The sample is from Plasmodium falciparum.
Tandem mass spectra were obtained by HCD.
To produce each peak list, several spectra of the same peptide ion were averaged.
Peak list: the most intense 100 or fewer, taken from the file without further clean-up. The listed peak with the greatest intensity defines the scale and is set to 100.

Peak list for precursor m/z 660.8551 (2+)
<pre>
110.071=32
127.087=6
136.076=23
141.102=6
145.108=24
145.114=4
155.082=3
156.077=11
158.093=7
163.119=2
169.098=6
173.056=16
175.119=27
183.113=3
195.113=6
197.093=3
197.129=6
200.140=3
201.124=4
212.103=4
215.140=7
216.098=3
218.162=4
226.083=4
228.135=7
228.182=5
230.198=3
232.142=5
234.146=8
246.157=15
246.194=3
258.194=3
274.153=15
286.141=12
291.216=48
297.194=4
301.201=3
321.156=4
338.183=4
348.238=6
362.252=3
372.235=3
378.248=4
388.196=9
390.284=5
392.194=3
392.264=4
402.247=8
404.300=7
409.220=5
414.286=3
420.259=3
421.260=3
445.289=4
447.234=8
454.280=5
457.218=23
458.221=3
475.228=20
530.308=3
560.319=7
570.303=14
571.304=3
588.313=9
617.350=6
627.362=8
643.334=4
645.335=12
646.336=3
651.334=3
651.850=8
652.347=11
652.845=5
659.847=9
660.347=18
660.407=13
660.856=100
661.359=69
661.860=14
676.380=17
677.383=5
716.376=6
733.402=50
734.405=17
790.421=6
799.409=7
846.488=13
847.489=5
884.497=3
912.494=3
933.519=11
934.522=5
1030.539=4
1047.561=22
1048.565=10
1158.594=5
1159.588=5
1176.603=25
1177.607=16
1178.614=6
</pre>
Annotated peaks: 175.119 (y(1) +R); 338.183 (y(2) +Y); 409.220 (y(3) +A); 676.380 (y(6) +PGI); 733.402 (y(7) +G); 846.488 (y(8) +I); 933.519 (y(9) +S); 1047.561 (y(10) +N); 274.153 (b(1) +[+144.1021]-E); 388.196 (b(2) +N); 475.228 (b(3) +S); 588.313 (b(4) +I); 645.335 (b(5) +G); 799.409 (b(7) +PG); 912.494 (b(8) +I); 158.093 (y(1)-NH3); 321.156 (y(2)-NH3); 392.194 (y(3)-NH3); 716.376 (y(7)-NH3); 1030.539 (y(10)-NH3); 457.218 (b(3)-H2O); 570.303 (b(4)-H2O); 246.157 (a(1)); 447.234 (a(3)); 560.319 (a(4)); 884.497 (a(8)); 651.850 (p-H2O++); 652.347 (p-NH3++); 660.856 (p++); 127.087 (int(GP-CO)); 155.082 (int(GP)); 183.113 (int(SI-H2O)); 201.124 (int(SI)); 212.103 (int(GPG)); 136.076 (immonium Y); 145.108 (tag ion); 458.221 (b(3)-H2O isotope); 571.304 (b(4)-H2O isotope); 646.336 (b(5) isotope); 652.845 (p-NH3++ isotope); 661.359 (p++ isotope); 661.860 (p++ 2nd isotope); 677.383 (y(6) isotope); 734.405 (y(7) isotope); 847.489 (y(8) isotope); 934.522 (y(9) isotope); 1048.565 (y(10) isotope)
Assignment: [+144.1021]-ENSIGPGIAYR 99%
Modified residues: an iTRAQ 4-plex tag on the N-terminus
Formula: C55[13C]3H93N16[15N]O18
Theoretical neutral mass: 1319.6955 Da
Matched intensity: 62%
Backbone bonds with an ion: 9 of 10
Order not shown by the fragments: P6-G7